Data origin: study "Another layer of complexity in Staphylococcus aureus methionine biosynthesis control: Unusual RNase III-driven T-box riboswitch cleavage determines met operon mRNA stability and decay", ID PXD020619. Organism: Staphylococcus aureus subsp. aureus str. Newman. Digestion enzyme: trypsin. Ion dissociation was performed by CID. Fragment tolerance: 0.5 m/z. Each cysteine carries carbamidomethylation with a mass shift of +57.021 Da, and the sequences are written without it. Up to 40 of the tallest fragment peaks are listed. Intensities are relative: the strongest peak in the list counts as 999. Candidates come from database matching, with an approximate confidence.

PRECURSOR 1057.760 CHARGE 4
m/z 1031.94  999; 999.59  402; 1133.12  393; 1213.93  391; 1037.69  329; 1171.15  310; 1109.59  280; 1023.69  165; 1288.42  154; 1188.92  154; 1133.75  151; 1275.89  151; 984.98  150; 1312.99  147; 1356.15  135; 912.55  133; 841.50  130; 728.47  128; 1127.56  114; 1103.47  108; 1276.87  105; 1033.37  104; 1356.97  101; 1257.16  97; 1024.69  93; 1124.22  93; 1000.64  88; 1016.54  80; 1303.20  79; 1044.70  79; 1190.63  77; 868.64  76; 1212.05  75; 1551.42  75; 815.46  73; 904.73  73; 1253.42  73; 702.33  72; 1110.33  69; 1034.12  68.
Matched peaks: 728.47 is y6, 841.50 is y7, 912.55 is y8, 999.59 is y9, 868.64 is y15^2+, 1124.22 is y20^2+, 1188.92 is y21^2+, 1288.42 is y23^2+, 1356.15 is y24^2+, 904.73 is y24^3+, 984.98 is y26^3+, 1109.59 is y29^3+, 1133.12 is y30^3+, 1213.93 is y32^3+, 1275.89 is y34^3+, 1190.63 is b21^2+, 702.33 is b6-NH3, 815.46 is b7-NH3, 1000.64 is y9 13C
Sequence: QM(+15.99)QGEEIAEEDLQK(+8.01)AQEQAQAIEK(+8.01)DENISALMNAEQK(+8.01)
Estimated probability: 99%
Modified residues: oxidation on M2, a heavy SILAC label on K14, a heavy SILAC label on K24 and a heavy SILAC label on K37 | Stretches of unproven order: Q1-Q3, G4-E5, E6-I7, E9-D11, L12-Q13, A15-Q16, Q18-A21, E23-I28, M32-K37